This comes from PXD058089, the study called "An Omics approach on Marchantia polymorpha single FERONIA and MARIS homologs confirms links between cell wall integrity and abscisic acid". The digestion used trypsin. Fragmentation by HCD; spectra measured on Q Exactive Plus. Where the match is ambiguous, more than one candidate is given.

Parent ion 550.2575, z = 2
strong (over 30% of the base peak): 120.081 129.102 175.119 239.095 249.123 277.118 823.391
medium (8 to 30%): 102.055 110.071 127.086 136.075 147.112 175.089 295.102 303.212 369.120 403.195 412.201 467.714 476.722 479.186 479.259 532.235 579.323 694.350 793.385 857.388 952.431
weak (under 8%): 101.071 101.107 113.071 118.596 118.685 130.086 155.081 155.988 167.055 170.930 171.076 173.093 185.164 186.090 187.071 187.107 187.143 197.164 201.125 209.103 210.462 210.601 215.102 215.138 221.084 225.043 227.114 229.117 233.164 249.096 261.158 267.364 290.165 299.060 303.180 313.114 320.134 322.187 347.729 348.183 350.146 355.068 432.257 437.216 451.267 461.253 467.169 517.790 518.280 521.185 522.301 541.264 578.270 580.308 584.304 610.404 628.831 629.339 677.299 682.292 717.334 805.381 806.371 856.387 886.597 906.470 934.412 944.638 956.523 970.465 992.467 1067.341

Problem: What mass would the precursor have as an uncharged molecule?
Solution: In daltons, 1098.500, from (m/z − 1.00728) × 2.

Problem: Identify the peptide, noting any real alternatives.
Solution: FEEDFEKR (prob. 0.99)

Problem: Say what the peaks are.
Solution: 101.107 (K immonium), 102.055 (E immonium), 120.081 (F immonium), 175.119 (y1), 249.123 (a2), 277.118 (b2), 290.165 (y4 2+), 303.212 (y2), 403.195 (y6-H2O 2+), 412.201 (y6 2+), 432.257 (y3), 467.714 (y7-H2O 2+), 476.722 (y7 2+), 521.185 (b4), 579.323 (y4), 694.350 (y5), 805.381 (y6-H2O), 806.371 (y6-NH3), 823.391 (y6), 934.412 (y7-H2O), 952.431 (y7)